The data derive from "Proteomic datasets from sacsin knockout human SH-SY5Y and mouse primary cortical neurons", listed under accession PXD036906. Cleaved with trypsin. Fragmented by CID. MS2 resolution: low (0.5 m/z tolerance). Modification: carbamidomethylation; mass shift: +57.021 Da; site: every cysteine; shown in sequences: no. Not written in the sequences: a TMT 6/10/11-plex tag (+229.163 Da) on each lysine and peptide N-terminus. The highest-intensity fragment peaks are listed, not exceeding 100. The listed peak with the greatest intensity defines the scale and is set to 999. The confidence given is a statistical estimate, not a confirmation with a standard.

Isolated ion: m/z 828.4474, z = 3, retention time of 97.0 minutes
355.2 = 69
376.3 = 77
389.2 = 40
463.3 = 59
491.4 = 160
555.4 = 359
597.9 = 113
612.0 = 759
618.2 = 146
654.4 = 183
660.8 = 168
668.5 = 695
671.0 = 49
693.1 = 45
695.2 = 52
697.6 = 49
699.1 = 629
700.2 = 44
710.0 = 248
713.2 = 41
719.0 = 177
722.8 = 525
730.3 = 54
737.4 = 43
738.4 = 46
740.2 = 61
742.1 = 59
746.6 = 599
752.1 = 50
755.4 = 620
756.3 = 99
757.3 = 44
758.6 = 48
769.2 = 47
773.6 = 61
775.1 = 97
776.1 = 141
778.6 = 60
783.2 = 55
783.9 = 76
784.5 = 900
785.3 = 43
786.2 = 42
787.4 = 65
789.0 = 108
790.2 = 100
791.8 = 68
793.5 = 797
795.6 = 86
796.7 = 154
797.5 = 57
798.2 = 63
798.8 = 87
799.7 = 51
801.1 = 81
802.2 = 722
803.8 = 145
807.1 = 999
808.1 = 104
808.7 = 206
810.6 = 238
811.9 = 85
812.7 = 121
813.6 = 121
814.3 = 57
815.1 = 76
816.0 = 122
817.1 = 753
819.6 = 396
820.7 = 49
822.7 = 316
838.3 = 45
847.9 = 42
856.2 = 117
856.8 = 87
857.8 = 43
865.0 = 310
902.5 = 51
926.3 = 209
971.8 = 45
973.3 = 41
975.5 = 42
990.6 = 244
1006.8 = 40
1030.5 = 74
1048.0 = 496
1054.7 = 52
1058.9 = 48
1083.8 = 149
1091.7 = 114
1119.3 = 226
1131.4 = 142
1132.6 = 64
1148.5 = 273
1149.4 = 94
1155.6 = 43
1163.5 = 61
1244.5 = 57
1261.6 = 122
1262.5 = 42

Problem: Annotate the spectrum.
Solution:
* 784.5 = b17^3+
* 612.0 = b8^2+
* 668.5 = b9^2+
* 699.1 = b14^3+
* 755.4 = b4
* 746.6 = b16^3+
* 722.8 = b15^3+
* 1048.0 = b14^2+
* 555.4 = b7^2+
* 822.7 = prec-H2O^3+
* 865.0 = y14^2+
* 1148.5 = y9
* 990.6 = b13^2+ or y7
* 1119.3 = b16^2+
* 926.3 = b12^2+
* 719.0 = b10^2+
* 660.8 = b13^3+
* 491.4 = b6^2+
* 1083.8 = b15^2+
* 618.2 = b3
* 1261.6 = y10
* 1091.7 = b7-H2O
* 756.3 = b4 13C
* 1149.4 = y9 13C
* 1030.5 = y8-NH3
* 752.1 = y12^2+
* 737.4 = b4-H2O
* 1262.5 = y10 13C
* 389.2 = y4

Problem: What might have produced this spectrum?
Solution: QLFHPEQLITGKEDAANN (very strong, 99%)

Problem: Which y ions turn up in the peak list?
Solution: y4, y9, y10, y12 and y14.

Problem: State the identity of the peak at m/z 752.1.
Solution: m/z 752.1 corresponds to y12^2+, i.e. the last 12 residues (QLITGKEDAANN), charge 2+.